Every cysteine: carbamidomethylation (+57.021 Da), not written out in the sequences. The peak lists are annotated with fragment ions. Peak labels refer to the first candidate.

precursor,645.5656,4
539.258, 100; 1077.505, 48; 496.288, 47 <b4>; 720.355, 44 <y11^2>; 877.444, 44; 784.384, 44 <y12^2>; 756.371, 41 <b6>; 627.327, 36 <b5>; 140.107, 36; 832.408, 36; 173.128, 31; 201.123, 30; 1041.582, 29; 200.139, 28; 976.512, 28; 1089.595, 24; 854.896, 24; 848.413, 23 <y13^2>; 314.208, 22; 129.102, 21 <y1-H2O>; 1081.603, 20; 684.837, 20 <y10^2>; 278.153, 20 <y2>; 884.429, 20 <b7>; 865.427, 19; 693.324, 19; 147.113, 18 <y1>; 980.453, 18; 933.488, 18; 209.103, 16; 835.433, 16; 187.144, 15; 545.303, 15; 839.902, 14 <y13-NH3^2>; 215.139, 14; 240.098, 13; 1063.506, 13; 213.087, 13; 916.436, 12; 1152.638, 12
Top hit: RPLEMEQQQAYRPEMK(+56.03)TEMK - doubtful

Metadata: The study's record names Escherichia coli and Homo sapiens. The study tests whether pre-fixing cells with 4% formaldehyde, optionally followed by Triton X-100 permeabilization, preserves cell structure and improves in situ protein labeling and crosslinking for crosslinking mass spectrometry. These runs are monovalent NHS-ester labeling experiments in A549 lung carcinoma cells, comparing live cells with formaldehyde-fixed and fixed plus permeabilized cells, to measure the percent of the proteome labeled. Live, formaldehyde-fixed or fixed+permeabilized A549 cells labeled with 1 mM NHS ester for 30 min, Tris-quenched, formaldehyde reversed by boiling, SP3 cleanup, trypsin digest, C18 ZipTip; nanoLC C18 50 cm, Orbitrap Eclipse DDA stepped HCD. Recorded for this sample: strain: A549; material: cells; treatment: 4% formaldehyde fixation; dose: 1 mM labeling reagent; time: 30 min labeling; medium: Ham's F-12K with 10% FBS. Digestion protease: trypsin. For these measurements the instrument was Orbitrap Eclipse and fragmentation was done by HCD.